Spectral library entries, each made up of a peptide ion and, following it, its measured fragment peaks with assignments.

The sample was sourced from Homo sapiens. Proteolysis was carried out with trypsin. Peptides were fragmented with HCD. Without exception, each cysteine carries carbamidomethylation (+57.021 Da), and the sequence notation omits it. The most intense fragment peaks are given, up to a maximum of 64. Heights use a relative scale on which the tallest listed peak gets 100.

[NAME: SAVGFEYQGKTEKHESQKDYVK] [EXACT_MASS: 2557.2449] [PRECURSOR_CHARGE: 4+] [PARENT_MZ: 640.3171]
mass	Int.	Annotation
2599.758	3
2069.636	5
1995.628	3
1799.301	3
1169.904	4
1134.560	4
1127.536	4
1079.008	6
1078.502	3
1049.512	5	b10-H2O
1031.573	21
996.494	5	y8
984.490	11	y16²⁺
947.437	4
929.386	3
918.483	4
903.467	5
897.440	3
868.465	3
867.450	12	y7
838.928	17	y14²⁺
829.916	5
801.065	32	y20³⁺ iso1
800.732	18	y20³⁺
768.042	74	y19³⁺ iso1
767.708	46	y19³⁺
762.036	11
748.700	5	y18³⁺
743.023	3
730.366	4
718.337	3
700.011	12
631.831	3
631.275	3
620.318	3
576.988	4
567.281	5	y9²⁺
559.300	4
501.791	4
409.244	17	y3
334.139	10	int(GFE)
315.166	4	b4
277.154	4
258.144	17	b3
251.150	24
248.160	3
246.181	4	y2
223.154	9
222.017	3
213.122	20
205.097	18	int(GF)
177.102	30	int(GF-CO)
175.118	4
173.128	4
159.076	86	b2
157.097	10	int(VG)
147.113	23	y1
143.118	11
136.076	10	imm Y
131.081	100	a2
130.086	11	y1-NH3
129.102	39	y1-H2O
120.081	23	imm F
110.071	22	imm H
Certainty: 99%

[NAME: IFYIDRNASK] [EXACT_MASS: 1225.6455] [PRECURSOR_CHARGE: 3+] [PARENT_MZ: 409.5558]
mass	Int.	Annotation
985.479	2
967.478	7
966.498	6	y8
949.461	3
880.432	5
852.437	2
838.405	5
820.397	9
805.435	2
803.438	29	y7
802.382	2
792.396	3
786.419	5
785.431	4	y7-H2O
749.420	2
733.365	6
705.366	5
690.354	21	y6
675.340	4
673.330	6	y6-NH3
672.343	4	y6-H2O
662.411	4
657.330	2
607.347	4
575.325	7	y5
570.301	2
563.324	6
562.258	3
557.289	27	y9²⁺
548.284	3	y9-H2O²⁺
516.183	2
508.278	2
504.239	2
503.286	2
483.754	43	y8²⁺
477.794	3
475.243	4	y8-NH3²⁺
474.751	3	y8-H2O²⁺
438.717	2
422.241	4
403.890	4
403.556	2	prec-H2O³⁺
402.223	10	y7²⁺
400.718	3
392.253	7
392.175	2
311.139	7	int(FY)
288.170	5	y5²⁺
283.144	27	int(FY-CO)
261.159	8	b2
249.160	15
234.145	9	y2
233.165	32	a2
216.134	4	y2-H2O
199.180	3
186.124	5
147.113	15	y1
136.076	40	imm Y
130.086	11	y1-NH3
129.102	19	y1-H2O
120.081	60	imm F
110.071	3
104.053	2
86.097	100	imm L/I
Certainty: 99%

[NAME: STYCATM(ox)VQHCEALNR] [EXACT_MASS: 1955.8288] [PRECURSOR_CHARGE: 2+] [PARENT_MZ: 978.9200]
mass	Int.	Annotation
1605.679	7	y13
1542.674	6
1541.690	13	y13-CH4SO
1445.662	13	y12
1381.659	27	y12-CH4SO
1374.624	15	y11
1310.625	38	y11-CH4SO
1273.579	14	y10
1223.624	5
1209.577	40	y10-CH4SO
1192.544	6
1126.539	54	y9
1109.503	6	y9-NH3
1027.471	74	y8
1010.447	19	y8-NH3
1009.459	9	y8-H2O
970.903	6
970.413	15	prec-NH3²⁺
969.914	11	prec-H2O²⁺
946.920	100	prec-CH4SO²⁺
937.915	18
929.397	6
899.413	89	y7
884.880	14	y14²⁺
882.380	6	y7-NH3
852.879	26	y14-CH4SO²⁺
813.288	7	b7-H2O
803.349	15	y13²⁺
771.350	21	y13-CH4SO²⁺
762.354	53	y6
747.436	11
734.411	6
723.333	12	y12²⁺
691.332	8	y12-CH4SO²⁺
687.813	8	y11²⁺
684.259	6	b6
666.249	9	b6-H2O
655.814	15	y11-CH4SO²⁺
648.243	8
602.323	19	y5
583.214	7	b5
537.266	8
512.179	9	b4
474.198	7	int(CEAL)
473.282	33	y4
422.236	6
421.170	8
402.245	13	y3
395.137	8	int(YCA)
369.176	11
352.148	6	b3
334.139	22	b3-H2O
333.122	7	int(CAT)
324.101	10	int(YC)
315.110	6	int(CAT-H2O)
304.127	5
289.161	16	y2
232.074	7	int(CA)
197.931	12
189.087	8	b2
181.097	7
175.119	21	y1
136.076	42	imm Y
133.043	8	imm C(cam)
Certainty: 99%